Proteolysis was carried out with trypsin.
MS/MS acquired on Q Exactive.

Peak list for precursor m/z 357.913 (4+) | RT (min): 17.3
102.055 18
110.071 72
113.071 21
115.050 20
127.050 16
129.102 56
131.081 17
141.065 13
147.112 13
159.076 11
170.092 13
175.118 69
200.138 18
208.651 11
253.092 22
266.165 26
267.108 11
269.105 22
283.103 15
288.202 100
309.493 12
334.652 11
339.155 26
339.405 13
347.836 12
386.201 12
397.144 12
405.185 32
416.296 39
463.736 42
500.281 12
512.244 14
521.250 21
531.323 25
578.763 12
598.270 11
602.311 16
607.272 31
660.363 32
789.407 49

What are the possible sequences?
GGTGDDHEEDKLR 0.99

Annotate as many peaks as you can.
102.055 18 immonium E
110.071 72 immonium H
113.071 21 n/a
115.050 20 b(2)
127.050 16 n/a
129.102 56 n/a
131.081 17 internal-GT-CO
141.065 13 internal-GT-H2O
147.112 13 n/a
159.076 11 internal-GT
170.092 13 n/a
175.118 69 y(1)
200.138 18 y(3)-NH3++
208.651 11 y(3)++
253.092 22 internal-DH
266.165 26 y(4)++
267.108 11 internal-HE
269.105 22 n/a
283.103 15 n/a
288.202 100 y(2)
309.493 12 y(7)+++
334.652 11 n/a
339.155 26 n/a
339.405 13 n/a
347.836 12 y(8)+++
386.201 12 y(6)-H2O++
397.144 12 n/a
405.185 32 y(10)+++
416.296 39 y(3)
463.736 42 y(7)++
500.281 12 n/a
512.244 14 y(8)-H2O++
521.250 21 y(8)++
531.323 25 y(4)
578.763 12 y(9)++
598.270 11 y(10)-H2O++
602.311 16 n/a
607.272 31 y(10)++
660.363 32 y(5)
789.407 49 y(6)

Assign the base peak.
The identity of the m/z 288.202 peak is y(2): the last 2 residues (LR), charge 1+.